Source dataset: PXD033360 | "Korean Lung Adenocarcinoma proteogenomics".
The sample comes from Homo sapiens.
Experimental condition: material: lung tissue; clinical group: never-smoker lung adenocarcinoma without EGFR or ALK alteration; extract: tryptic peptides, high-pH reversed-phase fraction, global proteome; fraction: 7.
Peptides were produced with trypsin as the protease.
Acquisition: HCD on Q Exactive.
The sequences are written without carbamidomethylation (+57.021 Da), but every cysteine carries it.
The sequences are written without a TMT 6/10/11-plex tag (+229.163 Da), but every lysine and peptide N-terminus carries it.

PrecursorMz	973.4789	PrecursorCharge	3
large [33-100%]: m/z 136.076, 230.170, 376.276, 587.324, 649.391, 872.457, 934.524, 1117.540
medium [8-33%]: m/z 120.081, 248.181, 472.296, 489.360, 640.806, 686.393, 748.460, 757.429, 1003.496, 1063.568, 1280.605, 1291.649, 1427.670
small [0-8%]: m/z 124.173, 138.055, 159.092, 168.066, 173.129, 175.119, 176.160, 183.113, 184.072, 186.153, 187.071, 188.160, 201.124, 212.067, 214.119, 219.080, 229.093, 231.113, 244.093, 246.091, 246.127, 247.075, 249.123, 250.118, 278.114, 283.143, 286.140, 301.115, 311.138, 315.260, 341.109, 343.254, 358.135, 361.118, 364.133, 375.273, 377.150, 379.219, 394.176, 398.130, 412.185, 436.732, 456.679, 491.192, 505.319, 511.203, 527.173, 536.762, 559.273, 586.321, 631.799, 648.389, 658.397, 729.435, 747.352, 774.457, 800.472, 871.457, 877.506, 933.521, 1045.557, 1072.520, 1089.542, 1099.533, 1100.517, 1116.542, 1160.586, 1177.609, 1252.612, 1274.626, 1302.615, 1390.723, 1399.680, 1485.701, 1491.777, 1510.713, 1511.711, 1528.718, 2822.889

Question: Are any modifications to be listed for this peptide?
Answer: No reportable modification.

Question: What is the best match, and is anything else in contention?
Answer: LEDVADMNYFTVNNEGEVCIK (firm, 99%)

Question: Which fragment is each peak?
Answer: b6 = 872.457; b8 = 1117.540; y1 = 376.276; y3 = 649.391; b3 = 587.324; imm Y = 136.076; whole tag = 230.170; y6 = 934.524; b4 = 686.393; b5 = 757.429; y4 = 748.460; b7 = 1003.496; b9 = 1280.605; y2 = 489.360; imm F = 120.081; y9 = 1291.649; b2 = 472.296; y7 = 1063.568; b10 = 1427.670; a9 = 1252.612; y9-NH3 = 1274.626; a8 = 1089.542; internal MN = 246.091; y8 = 1177.609; b1 = 343.254; internal AD = 187.071; y5 = 877.506; internal DMN = 361.118; internal NY-CO = 250.118; internal YFT-H2O = 394.176; y7-H2O = 1045.557; y10 = 1390.723; internal NN = 229.093; internal TV-CO = 173.129; internal NNE = 358.135; internal NE = 244.093; internal FT = 249.123; b11-H2O isotope = 1511.711; y11 = 1491.777; b8-H2O = 1099.533; internal DM-CO = 219.080; a1 = 315.260; b11-H2O = 1510.713; a10 = 1399.680; internal DM = 247.075; internal YF-CO = 283.143; a4 = 658.397; internal YF = 311.138; internal TV = 201.124; internal FT-H2O = 231.113; internal NY = 278.114; y8-NH3 = 1160.586; a5 = 729.435; b11 = 1528.718; internal DVA = 286.140; b8-NH3 = 1100.517; internal YFT = 412.185; internal VN = 214.119; internal NEG = 301.115; internal TV-H2O = 183.113

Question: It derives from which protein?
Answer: Long-chain-fatty-acid--CoA ligase 5 (ACSL5, Q9ULC5), residues 476 to 496.

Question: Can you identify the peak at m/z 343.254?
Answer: The signal at m/z 343.254 corresponds to b1, namely the first residue (L), charge 1+.

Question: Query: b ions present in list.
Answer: b1, b2, b3, b4, b5, b6, b7, b8, b9, b10 and b11.

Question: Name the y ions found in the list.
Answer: y1, y2, y3, y4, y5, y6, y7, y8, y9, y10 and y11.